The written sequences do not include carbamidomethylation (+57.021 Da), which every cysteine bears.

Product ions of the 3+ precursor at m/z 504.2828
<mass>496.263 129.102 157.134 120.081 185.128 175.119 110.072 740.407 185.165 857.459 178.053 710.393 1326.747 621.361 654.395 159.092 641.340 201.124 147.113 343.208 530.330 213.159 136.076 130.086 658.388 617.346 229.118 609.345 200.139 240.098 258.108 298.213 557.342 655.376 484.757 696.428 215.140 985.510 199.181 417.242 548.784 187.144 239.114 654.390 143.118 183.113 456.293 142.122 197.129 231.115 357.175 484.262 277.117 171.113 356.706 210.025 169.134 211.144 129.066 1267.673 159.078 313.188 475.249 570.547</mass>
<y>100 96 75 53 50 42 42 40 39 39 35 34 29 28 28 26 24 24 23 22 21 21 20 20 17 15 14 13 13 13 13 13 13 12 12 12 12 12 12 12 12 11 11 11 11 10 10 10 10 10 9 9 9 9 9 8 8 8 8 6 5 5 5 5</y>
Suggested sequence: ALLVEQFTLPHSR [strong]
Modifications: none; Chemical formula: C69H111N19O19; Precursor mass error: -2.5 ppm; Share of listed intensity explained: 39%; Cleavages seen: 8 of 12; Order not fixed by the main ion series: A1-L2, V4-E5, P10-S12
Identified fragments: 496.263 [y4], 157.134 [a2], 120.081 [immonium F], 185.128 [b2], 175.119 [y1], 110.072 [immonium H], 857.459 [y7], 710.393 [y6], 609.345 [y5], 298.213 [b3], 484.757 [y8-NH3²⁺], 985.510 [y8], 548.784 [y9-H2O²⁺], 654.390 [b6], 357.175 [internal VEQ], 484.262 [y8-H2O²⁺]

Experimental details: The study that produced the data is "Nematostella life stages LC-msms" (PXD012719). The sample derives from Nematostella vectensis. The study compares proteomes, especially toxin abundances, across life stages of the sea anemone Nematostella vectensis. Unfertilized eggs (4 replicates) were re-run separately from other stages to avoid carry-over of abundant adult toxins, and one adult female sample was re-run for comparability with the earlier dataset. Protein digestion was performed with trypsin. Measured on Q Exactive. Note that fragments of known charge are reported as if singly charged.